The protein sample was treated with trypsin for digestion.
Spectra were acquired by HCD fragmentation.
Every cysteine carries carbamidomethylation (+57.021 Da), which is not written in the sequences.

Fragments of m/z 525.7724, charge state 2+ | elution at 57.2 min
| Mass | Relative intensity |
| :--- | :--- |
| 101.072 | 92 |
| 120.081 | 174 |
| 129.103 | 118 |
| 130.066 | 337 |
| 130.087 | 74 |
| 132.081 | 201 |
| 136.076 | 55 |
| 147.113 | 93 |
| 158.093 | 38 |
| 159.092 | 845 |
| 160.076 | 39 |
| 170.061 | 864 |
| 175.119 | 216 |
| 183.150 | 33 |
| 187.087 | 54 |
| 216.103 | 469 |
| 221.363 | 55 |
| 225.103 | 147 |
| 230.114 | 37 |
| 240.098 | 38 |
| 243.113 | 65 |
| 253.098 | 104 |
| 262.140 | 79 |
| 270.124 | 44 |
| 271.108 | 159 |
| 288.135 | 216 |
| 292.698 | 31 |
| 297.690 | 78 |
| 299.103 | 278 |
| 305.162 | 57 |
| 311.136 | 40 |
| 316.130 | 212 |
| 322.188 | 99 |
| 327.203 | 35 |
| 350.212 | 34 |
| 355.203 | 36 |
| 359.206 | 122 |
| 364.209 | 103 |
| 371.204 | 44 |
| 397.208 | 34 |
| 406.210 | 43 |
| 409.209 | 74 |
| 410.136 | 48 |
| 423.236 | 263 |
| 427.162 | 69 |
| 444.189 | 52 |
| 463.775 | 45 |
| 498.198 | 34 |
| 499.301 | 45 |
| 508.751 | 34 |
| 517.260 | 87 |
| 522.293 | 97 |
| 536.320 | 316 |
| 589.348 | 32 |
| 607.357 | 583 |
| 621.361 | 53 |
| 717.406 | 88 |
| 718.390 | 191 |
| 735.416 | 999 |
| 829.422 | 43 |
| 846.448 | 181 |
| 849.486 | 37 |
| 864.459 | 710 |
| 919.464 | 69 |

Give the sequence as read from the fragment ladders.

The precursor at m/z 525.7724 with charge 2+ has a neutral mass of 1049.530 Da.

For the y series, read from the C-terminus and start from water plus a proton (19.018):
y1 175.119: +156.101 = R
y2 322.188: +147.069 = F
y3 423.236: +101.048 = T
y4 536.320: +113.084 = L/I
y5 607.357: +71.037 = A
y6 735.416: +128.059 = Q
y7 864.459: +129.043 = E
From the end of the y ladder to the whole peptide (MH+): 186.08 = W

With a proton (1.007) as the starting point, the b ladder from the N-terminus reads:
b2 316.130: +315.123 = a gap that could be E + W
b3 444.189: +128.059 = Q

The spectrum is assigned to WEQALTFR, calculated mass 1049.529 Da. The mass differences alone cannot distinguish L from I.

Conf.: 0.99
Ion assignments:
* 101.072 = imm Q
* 120.081 = imm F
* 158.093 = y1-NH3+
* 159.092 = imm W
* 175.119 = y1+
* 288.135 = a2+
* 305.162 = y2-NH3+
* 316.130 = b2+
* 322.188 = y2+
* 359.206 = y6-H2O++
* 406.210 = y3-NH3+
* 423.236 = y3+
* 427.162 = b3-NH3+
* 444.189 = b3+
* 498.198 = b4-NH3+
* 517.260 = p-NH3++
* 536.320 = y4+
* 589.348 = y5-H2O+
* 607.357 = y5+
* 717.406 = y6-H2O+
* 718.390 = y6-NH3+
* 735.416 = y6+
* 846.448 = y7-H2O+
* 864.459 = y7+